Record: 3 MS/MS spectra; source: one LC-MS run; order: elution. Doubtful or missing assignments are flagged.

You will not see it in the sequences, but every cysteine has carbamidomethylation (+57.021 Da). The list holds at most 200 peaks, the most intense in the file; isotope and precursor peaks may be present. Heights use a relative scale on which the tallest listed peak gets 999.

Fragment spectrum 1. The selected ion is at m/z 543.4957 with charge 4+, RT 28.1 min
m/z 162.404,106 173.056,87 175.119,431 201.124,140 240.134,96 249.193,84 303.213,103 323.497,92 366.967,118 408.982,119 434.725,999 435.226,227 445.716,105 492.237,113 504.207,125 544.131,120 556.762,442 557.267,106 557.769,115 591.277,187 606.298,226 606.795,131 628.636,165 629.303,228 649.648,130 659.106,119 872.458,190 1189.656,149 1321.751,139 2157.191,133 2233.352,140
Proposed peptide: DGDLRQCDVEDTCRYLR
Conf.: 90%
Alternative assignments: none found
Fragment assignments: b2 (173.056) | y1 (175.119) | y6 2+ (434.725) | y6 2+ isotope (435.226) | y7 2+ (492.237) | y8 2+ (556.762) | y8 2+ isotope (557.267) | y8 2+ 2nd isotope (557.769) | y9 2+ (606.298) | y9 2+ isotope (606.795) | y14 3+ (628.636)

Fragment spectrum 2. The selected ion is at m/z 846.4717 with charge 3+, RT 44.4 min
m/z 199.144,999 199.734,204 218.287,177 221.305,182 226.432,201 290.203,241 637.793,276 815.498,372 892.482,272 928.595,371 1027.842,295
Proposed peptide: VVAPTISSPVCQEQLIEAGKLVAK
Conf.: 60%
Alternative assignments: none of these - 40%
Fragment assignments: b2 (199.144) | y8 (815.498) | y9 (928.595)

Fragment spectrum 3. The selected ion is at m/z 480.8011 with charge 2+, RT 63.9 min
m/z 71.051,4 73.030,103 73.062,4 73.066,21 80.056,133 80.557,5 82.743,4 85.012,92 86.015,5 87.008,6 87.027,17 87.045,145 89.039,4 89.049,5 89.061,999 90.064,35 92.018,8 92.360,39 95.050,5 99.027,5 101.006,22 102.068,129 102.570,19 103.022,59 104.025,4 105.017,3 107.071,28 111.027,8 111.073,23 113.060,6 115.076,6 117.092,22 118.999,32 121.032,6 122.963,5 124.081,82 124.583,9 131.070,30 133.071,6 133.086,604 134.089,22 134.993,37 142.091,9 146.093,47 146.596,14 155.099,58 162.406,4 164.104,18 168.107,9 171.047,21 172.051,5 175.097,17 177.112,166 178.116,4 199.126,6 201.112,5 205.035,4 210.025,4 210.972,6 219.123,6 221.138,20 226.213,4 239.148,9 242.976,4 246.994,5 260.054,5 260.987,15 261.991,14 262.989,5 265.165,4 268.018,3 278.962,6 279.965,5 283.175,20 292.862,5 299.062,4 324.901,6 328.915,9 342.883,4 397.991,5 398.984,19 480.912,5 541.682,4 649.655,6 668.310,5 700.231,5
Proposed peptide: not identified

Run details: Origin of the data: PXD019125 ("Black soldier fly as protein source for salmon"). Species sampled: Salmo salar. The study tested how diets with graded levels of black soldier fly larvae meal or paste, replacing part of the protein of a fishmeal and plant protein control diet, affect gut health, immune response and the skin mucus proteome of pre-smolt Atlantic salmon. Seven diets (two controls, three larvae meal levels, two larvae paste levels) were fed to triplicate tanks for seven weeks, and skin mucus from three fish per diet was analysed by label-free proteomics. The sample: material: skin mucus; time: 7 weeks of feeding. Proteolysis was carried out with trypsin. MS2 spectra: HCD, acquired on Q Exactive.